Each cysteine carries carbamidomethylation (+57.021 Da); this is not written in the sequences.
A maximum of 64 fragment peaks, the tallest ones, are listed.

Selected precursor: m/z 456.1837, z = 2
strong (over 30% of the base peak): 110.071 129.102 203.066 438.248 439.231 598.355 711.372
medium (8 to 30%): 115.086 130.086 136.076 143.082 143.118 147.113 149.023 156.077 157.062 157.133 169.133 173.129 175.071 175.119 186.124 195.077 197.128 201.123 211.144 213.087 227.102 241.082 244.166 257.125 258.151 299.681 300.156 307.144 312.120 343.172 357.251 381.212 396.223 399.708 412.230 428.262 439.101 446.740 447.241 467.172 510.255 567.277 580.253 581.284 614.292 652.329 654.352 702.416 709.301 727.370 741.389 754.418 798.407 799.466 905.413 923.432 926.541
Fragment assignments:
129.102 y_1-H2O
130.086 y_1-NH3
147.113 y_1
175.071 a_2
203.066 b_2
307.144 y_2
467.172 y_3
580.253 y_4
709.301 y_5
Leading candidate: SDELCCK (0.85)
Matched intensity: 17%
Backbone bonds with an ion: 5 of 6
Protein match: Complement factor I (CFI, P05156)
Species: Homo sapiens
Measured neutral mass: 910.353 Da
Termini: one end was not made by the enzyme

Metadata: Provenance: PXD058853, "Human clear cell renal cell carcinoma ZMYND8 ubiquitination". The biological source of the sample is Homo sapiens. Recorded for this sample: strain: HEK293T; material: cell lysate immunoprecipitate; genotype: overexpression of tagged ZMYND8, ubiquitin and SPOP. The peptides result from digestion with trypsin. Mass spectrometer: LTQ Orbitrap Elite. Where isotope peaks gave a fragment's charge, it was converted to its singly charged m/z.